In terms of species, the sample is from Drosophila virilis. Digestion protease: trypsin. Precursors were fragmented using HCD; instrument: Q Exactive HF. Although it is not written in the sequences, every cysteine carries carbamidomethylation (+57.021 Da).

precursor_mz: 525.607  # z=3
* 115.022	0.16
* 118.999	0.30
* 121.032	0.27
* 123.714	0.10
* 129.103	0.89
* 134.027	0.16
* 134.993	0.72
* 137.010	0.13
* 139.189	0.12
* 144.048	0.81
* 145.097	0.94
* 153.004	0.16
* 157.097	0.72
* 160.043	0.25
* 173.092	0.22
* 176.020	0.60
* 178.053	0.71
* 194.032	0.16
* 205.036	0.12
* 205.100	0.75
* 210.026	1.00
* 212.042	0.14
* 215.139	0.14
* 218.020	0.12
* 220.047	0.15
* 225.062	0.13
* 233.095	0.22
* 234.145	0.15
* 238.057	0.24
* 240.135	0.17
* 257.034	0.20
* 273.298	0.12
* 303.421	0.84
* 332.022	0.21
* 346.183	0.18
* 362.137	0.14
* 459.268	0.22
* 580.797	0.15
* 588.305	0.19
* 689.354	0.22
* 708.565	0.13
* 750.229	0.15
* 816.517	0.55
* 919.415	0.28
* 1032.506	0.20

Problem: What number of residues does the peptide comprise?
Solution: 14 amino acid residues.

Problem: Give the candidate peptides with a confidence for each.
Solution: {"TAIEKLDDTELNGR": "99%"}

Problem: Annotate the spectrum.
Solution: y3 +NGR (346.183), y4 +L (459.268), y5 +E (588.305), y6 +T (689.354), y8 +DD (919.415), y9 +L (1032.506), y10++ +K (580.797), b2 +TA (173.092), a2 (145.097)

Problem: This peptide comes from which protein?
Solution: Uncharacterized protein, isoform D (Dvir\GJ24113, A0A0Q9WH03), residues 170 to 183.

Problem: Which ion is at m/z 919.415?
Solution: The peak at m/z 919.415 belongs to y8, i.e. the last 8 residues (DDTELNGR), charge 1+.

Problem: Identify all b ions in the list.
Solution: b2.

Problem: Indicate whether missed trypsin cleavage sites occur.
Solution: n = 1; after K5.